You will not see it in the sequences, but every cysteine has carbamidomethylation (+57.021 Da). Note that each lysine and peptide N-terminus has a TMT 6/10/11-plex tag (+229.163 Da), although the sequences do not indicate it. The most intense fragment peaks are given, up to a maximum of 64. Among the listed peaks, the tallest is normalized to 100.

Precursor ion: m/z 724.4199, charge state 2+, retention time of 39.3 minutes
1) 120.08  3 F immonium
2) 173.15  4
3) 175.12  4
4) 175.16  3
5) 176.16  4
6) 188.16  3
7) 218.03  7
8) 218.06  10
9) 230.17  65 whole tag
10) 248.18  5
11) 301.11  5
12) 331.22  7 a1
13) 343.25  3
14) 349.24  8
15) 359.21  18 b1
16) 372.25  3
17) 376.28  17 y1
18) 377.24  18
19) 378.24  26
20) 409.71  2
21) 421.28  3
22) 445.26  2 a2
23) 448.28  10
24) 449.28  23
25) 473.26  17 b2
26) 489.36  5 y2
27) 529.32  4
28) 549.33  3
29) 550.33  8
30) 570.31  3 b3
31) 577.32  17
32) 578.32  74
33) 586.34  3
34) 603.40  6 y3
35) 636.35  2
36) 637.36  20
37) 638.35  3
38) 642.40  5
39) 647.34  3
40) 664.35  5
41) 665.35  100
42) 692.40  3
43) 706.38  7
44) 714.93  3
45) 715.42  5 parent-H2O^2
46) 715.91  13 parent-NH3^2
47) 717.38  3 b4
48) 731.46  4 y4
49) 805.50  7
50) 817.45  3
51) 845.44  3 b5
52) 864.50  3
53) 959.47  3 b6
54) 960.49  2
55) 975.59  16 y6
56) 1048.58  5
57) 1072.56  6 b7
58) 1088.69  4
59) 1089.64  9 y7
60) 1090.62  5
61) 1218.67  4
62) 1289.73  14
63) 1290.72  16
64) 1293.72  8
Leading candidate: ENPFQNLK
Estimated confidence: 99%
Also possible: nothing close
Modifications: only the fixed ones
Elemental formula: C60[13C]8H108N14[15N]2O18
Precursor error: +1.1 ppm
Explained intensity: 30%
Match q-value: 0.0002
Probable second peptide in the scan: EIGILTTNK/2 at m/z 723.95, with 529.32 b3, 642.40 b4, 805.50 y5, 1088.69 y8

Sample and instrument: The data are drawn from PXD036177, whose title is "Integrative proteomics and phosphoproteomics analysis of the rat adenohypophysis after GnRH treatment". This one is from Rattus norvegicus. The sample: material: adenohypophysis; multiplexed conditions: negative control and GnRH (gonadorelin) treated. Digestion enzyme: trypsin. Run on Q Exactive HF, fragmented with HCD.